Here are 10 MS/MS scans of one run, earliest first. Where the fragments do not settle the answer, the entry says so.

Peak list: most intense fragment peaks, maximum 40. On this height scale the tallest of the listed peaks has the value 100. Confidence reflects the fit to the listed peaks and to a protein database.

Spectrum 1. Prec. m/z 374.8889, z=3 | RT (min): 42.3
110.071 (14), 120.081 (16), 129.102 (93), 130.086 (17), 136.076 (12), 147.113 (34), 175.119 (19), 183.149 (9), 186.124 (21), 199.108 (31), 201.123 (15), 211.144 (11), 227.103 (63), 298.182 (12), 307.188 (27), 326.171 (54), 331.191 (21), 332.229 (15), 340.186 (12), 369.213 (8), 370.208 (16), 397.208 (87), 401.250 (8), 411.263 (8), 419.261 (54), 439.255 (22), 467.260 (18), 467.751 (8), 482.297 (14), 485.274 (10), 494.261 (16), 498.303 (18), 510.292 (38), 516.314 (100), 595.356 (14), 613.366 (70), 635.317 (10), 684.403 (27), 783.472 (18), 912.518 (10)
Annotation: y(1) +K at 147.113 | y(3) +GK at 332.229 | y(4) +S at 419.261 | y(5) +P at 516.314 | y(6) +P at 613.366 | y(6)++ at 307.188 | y(7) +A at 684.403 | y(8) +V at 783.472 | y(9) +E at 912.518 | b(2) +IP at 211.144 | b(3) +E at 340.186 | b(4) +V at 439.255 | b(5) +A at 510.292 | y(1)-H2O at 129.102 | y(1)-NH3 at 130.086 | y(4)-H2O at 401.250 | y(5)-H2O at 498.303 | y(6)-H2O at 595.356 | y(6)-H2O++ at 298.182 | a(2) at 183.149 | a(4) at 411.263 | a(5) at 482.297 | parent-NH3+++ at 369.213 | int. GK at 186.124 | int. PE-CO at 199.108 | int. PE at 227.103 | int. PEV at 326.171 | int. PSGK at 370.208 | int. PEVA at 397.208 | int. PPSGK at 467.260 | int. PEVAP at 494.261
Proposed sequence: IPEVAPPSGKK - 99%
Calculated monoisotopic mass: 1121.6445 Da
Mass error: +0.4 ppm
Backbone bonds with an ion: 8 of 10
Precursor neutral mass: 1121.645 Da

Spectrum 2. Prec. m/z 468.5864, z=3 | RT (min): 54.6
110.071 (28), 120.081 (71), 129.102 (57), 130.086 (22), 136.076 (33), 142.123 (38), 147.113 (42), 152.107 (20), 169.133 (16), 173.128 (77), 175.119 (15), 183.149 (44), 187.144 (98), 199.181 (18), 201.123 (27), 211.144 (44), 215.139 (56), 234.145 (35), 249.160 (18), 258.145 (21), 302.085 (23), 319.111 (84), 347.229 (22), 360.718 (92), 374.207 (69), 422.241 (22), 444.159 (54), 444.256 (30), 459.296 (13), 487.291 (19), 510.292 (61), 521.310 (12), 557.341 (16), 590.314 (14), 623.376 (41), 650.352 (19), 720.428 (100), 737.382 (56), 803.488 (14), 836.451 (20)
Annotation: y(1) +R at 175.119 | y(4) +TAP at 444.256 | y(5) +L at 557.341 | immonium H at 110.071 | immonium F at 120.081
Proposed sequence: VFTHNFTLTAPR - 90%
Calculated monoisotopic mass: 1402.7357 Da
Mass error: +1.2 ppm
Backbone bonds with an ion: 3 of 11
Precursor neutral mass: 1402.737 Da

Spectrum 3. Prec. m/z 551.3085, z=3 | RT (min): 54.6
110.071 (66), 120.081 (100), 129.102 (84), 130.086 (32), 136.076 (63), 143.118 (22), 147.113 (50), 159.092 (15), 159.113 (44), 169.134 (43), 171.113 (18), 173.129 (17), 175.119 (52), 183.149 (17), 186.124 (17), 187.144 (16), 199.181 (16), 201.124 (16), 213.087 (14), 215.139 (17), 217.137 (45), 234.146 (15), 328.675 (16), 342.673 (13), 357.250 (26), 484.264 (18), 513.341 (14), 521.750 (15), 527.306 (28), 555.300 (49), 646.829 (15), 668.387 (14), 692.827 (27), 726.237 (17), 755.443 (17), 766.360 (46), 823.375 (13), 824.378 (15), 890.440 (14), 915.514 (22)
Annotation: y(1) +K at 147.113 | y(3) +PL at 357.250 | y(1)-H2O at 129.102 | y(1)-NH3 at 130.086 | a(2) at 217.137 | immonium H at 110.071
Proposed sequence: LMELDHDTIVKPLK - 60%
Precursor neutral mass: 1650.904 Da

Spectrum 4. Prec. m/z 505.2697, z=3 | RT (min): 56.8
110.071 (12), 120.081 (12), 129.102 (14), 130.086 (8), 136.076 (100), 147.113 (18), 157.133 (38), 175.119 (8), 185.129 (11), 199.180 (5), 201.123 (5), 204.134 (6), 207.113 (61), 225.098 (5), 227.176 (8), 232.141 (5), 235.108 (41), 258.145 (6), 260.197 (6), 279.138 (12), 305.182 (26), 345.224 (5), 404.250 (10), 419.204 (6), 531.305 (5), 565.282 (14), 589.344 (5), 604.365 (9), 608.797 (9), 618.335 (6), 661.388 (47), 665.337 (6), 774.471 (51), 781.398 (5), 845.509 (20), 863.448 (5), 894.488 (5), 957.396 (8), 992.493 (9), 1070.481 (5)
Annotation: y(1) +K at 147.113 | y(2) +I at 260.197 | y(7) at 863.448 | y(8) +E at 992.493 | y(9)++ +H at 565.282 | y(10)++ +S at 608.797 | y(11)++ +L at 665.337 | b(2) +AL at 185.129 | y(1)-H2O at 129.102 | y(1)-NH3 at 130.086 | a(2) at 157.133 | immonium H at 110.071
Proposed sequence: ALLSHEETMELIK - 99%
Calculated monoisotopic mass: 1512.7858 Da
Mass error: +1.0 ppm
Backbone bonds with an ion: 7 of 12
Precursor neutral mass: 1512.787 Da

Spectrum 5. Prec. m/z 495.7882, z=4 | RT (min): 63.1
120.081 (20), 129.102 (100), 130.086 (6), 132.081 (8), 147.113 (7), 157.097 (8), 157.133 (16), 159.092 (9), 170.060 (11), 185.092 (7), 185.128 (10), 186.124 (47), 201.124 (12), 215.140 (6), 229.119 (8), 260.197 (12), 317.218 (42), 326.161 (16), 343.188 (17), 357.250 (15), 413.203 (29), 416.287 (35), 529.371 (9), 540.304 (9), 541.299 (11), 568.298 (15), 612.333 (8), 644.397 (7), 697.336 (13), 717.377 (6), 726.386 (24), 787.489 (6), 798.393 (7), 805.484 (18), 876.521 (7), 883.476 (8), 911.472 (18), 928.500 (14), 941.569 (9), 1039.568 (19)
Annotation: y(2) +KL at 260.197 | y(3) +G at 317.218 | y(4) +V at 416.287 | y(5) +L at 529.371 | y(6) +D at 644.397 | y(9) +PSL at 941.569 | b(2) +WR at 343.188 | b(5) +PGA at 568.298 | b(6) +E at 697.336 | b(7) +T at 798.393 | b(8) +L at 911.472 | b(9) +K at 1039.568 | b(11)++ +PS at 612.333 | b(13)++ +LD at 726.386 | b(2)-NH3 at 326.161 | b(13)-H2O++ at 717.377 | a(5) at 540.304 | a(8) at 883.476 | int. VG-CO at 129.102 | int. VG at 157.097 | int. PS at 185.092 | int. GK at 186.124 | int. SL at 201.124 | int. TL at 215.140 | int. LD at 229.119 | int. PSLD at 413.203 | immonium W at 159.092
Proposed sequence: WRPGAETLKPSLDLVGKL - 99%
Calculated monoisotopic mass: 1979.1204 Da
Mass error: +1.7 ppm
Backbone bonds with an ion: 12 of 17
Precursor neutral mass: 1979.124 Da

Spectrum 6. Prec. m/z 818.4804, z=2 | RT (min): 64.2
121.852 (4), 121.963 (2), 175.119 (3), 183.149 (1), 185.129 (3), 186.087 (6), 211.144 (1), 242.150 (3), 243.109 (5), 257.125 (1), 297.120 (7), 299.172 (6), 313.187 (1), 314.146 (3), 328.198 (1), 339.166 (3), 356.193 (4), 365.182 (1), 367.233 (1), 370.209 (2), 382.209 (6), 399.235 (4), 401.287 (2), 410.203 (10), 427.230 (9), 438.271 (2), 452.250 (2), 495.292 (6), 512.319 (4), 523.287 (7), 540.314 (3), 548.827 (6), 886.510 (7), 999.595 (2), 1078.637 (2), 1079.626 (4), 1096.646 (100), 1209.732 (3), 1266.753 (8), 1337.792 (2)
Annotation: y(1) +R at 175.119 | y(3) +LL at 401.287 | y(8) at 886.510 | y(9) +L at 999.595 | y(10) +P at 1096.646 | y(10)++ at 548.827 | y(11) +I at 1209.732 | y(12) +G at 1266.753 | y(13) +A at 1337.792 | b(2) +LA at 185.129 | b(3) +N at 299.172 | b(4) +A at 370.209 | b(5) +G at 427.230 | b(6) +I at 540.314 | y(10)-H2O at 1078.637 | y(10)-NH3 at 1079.626 | b(5)-NH3 at 410.203 | b(6)-NH3 at 523.287 | a(5) at 399.235 | a(6) at 512.319 | int. IP-CO at 183.149 | int. AN at 186.087 | int. IP at 211.144 | int. AGI at 242.150 | int. NQ at 243.109 | int. ANA at 257.125 | int. ANAG at 314.146 | int. NAGI at 356.193 | int. PLGN at 382.209
Proposed sequence: LANAGIPLGNQSVLLR - 99%
Calculated monoisotopic mass: 1634.9468 Da
Mass error: -0.3 ppm
Backbone bonds with an ion: 9 of 15
Precursor neutral mass: 1634.946 Da

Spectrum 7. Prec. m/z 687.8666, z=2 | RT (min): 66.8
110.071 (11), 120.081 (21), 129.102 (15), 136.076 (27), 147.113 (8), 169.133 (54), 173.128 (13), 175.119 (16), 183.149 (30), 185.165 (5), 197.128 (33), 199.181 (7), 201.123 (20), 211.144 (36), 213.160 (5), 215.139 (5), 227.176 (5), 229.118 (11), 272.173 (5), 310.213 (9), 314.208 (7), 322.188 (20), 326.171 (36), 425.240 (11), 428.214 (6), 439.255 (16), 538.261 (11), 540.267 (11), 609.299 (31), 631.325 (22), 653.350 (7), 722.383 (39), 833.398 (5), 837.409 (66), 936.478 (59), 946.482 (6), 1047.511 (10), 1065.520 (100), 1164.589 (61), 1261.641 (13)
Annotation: y(1) +R at 175.119 | y(2) +F at 322.188 | y(4) +SE at 538.261 | y(5) +A at 609.299 | y(6) +I at 722.383 | y(7) +D at 837.409 | y(8) +V at 936.478 | y(9) +E at 1065.520 | y(10) +V at 1164.589 | y(11) +P at 1261.641 | y(11)++ at 631.325 | b(2) +LP at 211.144 | b(3) +V at 310.213 | b(4) +E at 439.255 | b(6) +VD at 653.350 | y(9)-H2O at 1047.511 | a(2) at 183.149 | int. PV-CO at 169.133 | int. PV at 197.128 | int. VE-CO at 201.123 | int. VE at 229.118 | int. PVE at 326.171 | int. PVEV at 425.240 | int. PVEVD at 540.267 | immonium F at 120.081
Proposed sequence: LPVEVDIASEFR - 85% or IPVEVDIASEFR - 15%
Leucine and isoleucine cannot be told apart here.
Calculated monoisotopic mass: 1373.7191 Da
Mass error: -0.3 ppm
Backbone bonds with an ion: 10 of 11
Precursor neutral mass: 1373.719 Da

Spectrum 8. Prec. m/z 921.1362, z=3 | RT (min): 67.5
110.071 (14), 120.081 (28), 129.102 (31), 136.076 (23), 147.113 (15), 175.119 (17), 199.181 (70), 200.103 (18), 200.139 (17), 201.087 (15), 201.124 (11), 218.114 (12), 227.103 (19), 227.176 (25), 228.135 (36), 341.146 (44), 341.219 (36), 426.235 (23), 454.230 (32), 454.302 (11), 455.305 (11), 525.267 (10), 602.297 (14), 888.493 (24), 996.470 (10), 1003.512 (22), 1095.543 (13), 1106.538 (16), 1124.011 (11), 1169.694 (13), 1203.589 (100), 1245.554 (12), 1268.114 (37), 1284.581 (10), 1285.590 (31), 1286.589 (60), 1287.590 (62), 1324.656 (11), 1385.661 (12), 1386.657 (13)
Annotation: y(1) +K at 147.113 | y(7) at 888.493 | y(17)++ at 1003.512 | y(22)++ at 1268.114 | y(23)++ +I at 1324.656 | b(2) +II at 227.176 | y(1)-H2O at 129.102 | a(2) at 199.181 | immonium F at 120.081
Proposed sequence: IIGDEEVFTGRPADLMEPQLQQFK - 90%
Calculated monoisotopic mass: 2760.3793 Da
Mass error: +2.7 ppm
Backbone bonds with an ion: 5 of 23
Precursor neutral mass: 2760.387 Da

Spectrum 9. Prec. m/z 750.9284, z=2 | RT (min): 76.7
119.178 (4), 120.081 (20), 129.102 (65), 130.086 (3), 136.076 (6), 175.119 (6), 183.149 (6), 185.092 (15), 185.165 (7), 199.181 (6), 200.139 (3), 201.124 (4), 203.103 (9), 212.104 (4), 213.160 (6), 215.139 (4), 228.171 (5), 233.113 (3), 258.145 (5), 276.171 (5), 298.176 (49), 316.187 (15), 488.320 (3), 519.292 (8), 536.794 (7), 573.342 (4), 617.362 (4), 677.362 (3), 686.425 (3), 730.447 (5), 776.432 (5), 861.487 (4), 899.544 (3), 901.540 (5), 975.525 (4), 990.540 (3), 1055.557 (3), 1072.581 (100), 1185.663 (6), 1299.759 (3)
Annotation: y(1) +R at 175.119 | y(4) +LLS at 488.320 | y(5) +E at 617.362 | y(6) +L at 730.447 | y(7) +M at 861.487 | y(8) +N at 975.525 | y(9) +P at 1072.581 | y(9)++ at 536.794 | y(10) +I at 1185.663 | b(2) +TT at 203.103 | b(3) +L at 316.187 | y(9)-NH3 at 1055.557 | b(2)-H2O at 185.092 | b(3)-H2O at 298.176 | int. LS at 201.124 | int. PN at 212.104 | int. TL at 215.139
Proposed sequence: TTLIPNMLELLSR - 99%
Calculated monoisotopic mass: 1499.8382 Da
Mass error: +2.7 ppm
Backbone bonds with an ion: 9 of 12
Precursor neutral mass: 1499.842 Da

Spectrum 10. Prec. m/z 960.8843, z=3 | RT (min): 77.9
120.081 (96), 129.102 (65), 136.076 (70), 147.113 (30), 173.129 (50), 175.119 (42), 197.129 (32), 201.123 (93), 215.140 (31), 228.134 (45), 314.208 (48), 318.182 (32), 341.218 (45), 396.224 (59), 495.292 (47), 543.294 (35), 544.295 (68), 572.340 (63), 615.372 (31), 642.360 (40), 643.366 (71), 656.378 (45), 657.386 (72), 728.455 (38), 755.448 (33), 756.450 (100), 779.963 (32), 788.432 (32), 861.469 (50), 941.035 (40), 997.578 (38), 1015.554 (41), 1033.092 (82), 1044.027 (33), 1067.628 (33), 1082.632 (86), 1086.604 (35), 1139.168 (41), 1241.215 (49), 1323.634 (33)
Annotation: y(1) +R at 175.119 | y(18)++ at 941.035 | y(19)++ +I at 997.578 | y(20)++ +A at 1033.092 | y(21)++ +V at 1082.632 | y(22)++ +L at 1139.168 | y(24)++ +GF at 1241.215 | b(2) +LS at 201.123 | a(2) at 173.129 | int. GFL at 318.182 | immonium F at 120.081
Proposed sequence: LSAGAGFLVAITGAIMTMPGLPKRPAALR - 90%
Calculated monoisotopic mass: 2879.6241 Da
Mass error: +2.4 ppm
Backbone bonds with an ion: 8 of 28
Precursor neutral mass: 2879.631 Da

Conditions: The sample was digested using trypsin. The mass spectrometer used was Orbitrap Exploris 480, with HCD as the fragmentation method.